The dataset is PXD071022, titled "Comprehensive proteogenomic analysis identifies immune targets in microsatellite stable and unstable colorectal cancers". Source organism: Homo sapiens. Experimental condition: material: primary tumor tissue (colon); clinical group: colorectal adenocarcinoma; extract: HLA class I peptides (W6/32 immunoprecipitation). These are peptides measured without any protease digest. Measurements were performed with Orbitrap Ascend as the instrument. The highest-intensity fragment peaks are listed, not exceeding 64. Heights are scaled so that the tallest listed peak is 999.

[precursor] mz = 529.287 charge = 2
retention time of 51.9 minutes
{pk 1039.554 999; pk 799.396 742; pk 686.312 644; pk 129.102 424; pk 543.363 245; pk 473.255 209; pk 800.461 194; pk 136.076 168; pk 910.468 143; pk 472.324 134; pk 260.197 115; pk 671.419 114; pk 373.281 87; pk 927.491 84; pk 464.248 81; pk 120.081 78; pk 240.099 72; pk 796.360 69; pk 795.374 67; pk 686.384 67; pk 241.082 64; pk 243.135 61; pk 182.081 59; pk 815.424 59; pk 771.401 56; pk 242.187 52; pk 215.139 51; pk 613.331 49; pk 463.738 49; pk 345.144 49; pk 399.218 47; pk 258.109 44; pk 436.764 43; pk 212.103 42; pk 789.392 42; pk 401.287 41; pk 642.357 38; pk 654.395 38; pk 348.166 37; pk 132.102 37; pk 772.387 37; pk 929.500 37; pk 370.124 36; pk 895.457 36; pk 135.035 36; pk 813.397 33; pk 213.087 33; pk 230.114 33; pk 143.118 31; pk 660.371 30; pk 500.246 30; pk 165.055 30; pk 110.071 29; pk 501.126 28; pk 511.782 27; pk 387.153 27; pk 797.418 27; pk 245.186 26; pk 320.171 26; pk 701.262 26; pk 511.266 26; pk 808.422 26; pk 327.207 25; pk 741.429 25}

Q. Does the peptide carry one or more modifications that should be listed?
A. No, nothing to report.

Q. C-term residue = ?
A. Leucine or isoleucine, L/I.

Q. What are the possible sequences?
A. QEEQAARLL (very strong, 99%)

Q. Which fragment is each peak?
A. 132.102 y1, 245.186 y2, 401.287 y3, 472.324 y4, 543.363 y5, 671.419 y6, 800.461 y7, 929.500 y8, 258.109 b2, 387.153 b3, 463.738 b8²⁺, 654.395 y6-NH3, 240.099 b2-H2O, 241.082 b2-NH3, 370.124 b3-NH3, 795.374 b7-H2O, 796.360 b7-NH3, 230.114 a2

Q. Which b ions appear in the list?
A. b2, b3 and b8.

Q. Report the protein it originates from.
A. Ras and Rab interactor 2 (RIN2, Q8WYP3), residues 752 to 760.